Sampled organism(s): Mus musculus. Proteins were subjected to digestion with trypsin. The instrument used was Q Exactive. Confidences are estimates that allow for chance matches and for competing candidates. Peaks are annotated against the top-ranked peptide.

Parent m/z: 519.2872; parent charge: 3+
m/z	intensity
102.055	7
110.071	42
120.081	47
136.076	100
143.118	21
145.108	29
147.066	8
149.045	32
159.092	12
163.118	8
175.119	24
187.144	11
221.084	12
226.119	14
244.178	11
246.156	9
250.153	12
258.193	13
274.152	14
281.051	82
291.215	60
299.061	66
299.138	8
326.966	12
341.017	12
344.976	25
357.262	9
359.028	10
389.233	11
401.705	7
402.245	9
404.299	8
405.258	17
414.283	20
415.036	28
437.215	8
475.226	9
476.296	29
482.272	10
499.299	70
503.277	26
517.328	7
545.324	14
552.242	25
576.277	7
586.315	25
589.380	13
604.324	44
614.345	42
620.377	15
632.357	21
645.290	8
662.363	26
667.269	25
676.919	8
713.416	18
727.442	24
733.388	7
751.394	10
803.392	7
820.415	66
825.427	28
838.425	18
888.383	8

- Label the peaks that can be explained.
  m/z 136.08: imm Y
m/z 145.11: tag ion
m/z 175.12: y_1
m/z 244.18: b_1
m/z 250.15: y_4^2
m/z 357.26: b_2
m/z 402.25: y_3
m/z 414.28: b_3
m/z 482.27: y_4-17
m/z 499.30: y_4
m/z 517.33: a_4
m/z 545.32: b_4
m/z 552.24: internal YYPQ
m/z 614.35: b_5-18
m/z 632.36: b_5
m/z 662.36: y_5
m/z 713.42: b_6-18
m/z 825.43: y_6

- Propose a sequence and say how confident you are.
  #1 (+144.10)-VIGMSVYYPQVR, 0.99

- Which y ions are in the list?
  y1, y3, y4, y5 and y6.

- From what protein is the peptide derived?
  FRY like transcription coactivator (Fryl, F8VQ05), residues 501 to 512.

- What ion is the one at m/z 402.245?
  Ion: y_3. m/z: 402.245. Corresponds to the last 3 residues (QVR), charge 1+.

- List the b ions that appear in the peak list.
  b1, b2, b3, b4 and b5.